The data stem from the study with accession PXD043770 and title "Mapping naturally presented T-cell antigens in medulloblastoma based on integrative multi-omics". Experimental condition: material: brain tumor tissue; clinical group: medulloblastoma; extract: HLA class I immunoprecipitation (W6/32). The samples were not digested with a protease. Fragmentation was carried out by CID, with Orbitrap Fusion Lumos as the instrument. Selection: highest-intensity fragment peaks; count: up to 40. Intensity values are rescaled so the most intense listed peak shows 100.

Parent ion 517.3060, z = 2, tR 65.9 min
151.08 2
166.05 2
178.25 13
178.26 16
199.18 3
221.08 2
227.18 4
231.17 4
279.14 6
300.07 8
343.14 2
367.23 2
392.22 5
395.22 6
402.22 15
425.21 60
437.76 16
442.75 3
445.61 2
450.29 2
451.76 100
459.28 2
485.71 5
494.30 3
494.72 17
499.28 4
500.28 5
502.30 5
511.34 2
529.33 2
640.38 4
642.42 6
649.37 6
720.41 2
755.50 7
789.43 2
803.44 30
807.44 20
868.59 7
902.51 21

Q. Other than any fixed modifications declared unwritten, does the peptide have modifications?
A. None.

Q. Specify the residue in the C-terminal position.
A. L/I, that is, leucine or isoleucine.

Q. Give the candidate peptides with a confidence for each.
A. RLAGLEYVL [probable]

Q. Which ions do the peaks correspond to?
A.
231.17 → y2
402.22 → b7^2
442.75 → b8-H2O^2
451.76 → b8^2
511.34 → b5
640.38 → b6
803.44 → b7
902.51 → b8

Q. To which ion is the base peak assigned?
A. m/z 451.76: b8^2, the first 8 residues (RLAGLEYV), charge 2+.

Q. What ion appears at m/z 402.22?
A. m/z 402.22 is assigned as b7^2, that is, the first 7 residues (RLAGLEY), charge 2+.

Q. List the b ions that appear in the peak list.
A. b5, b6, b7 and b8.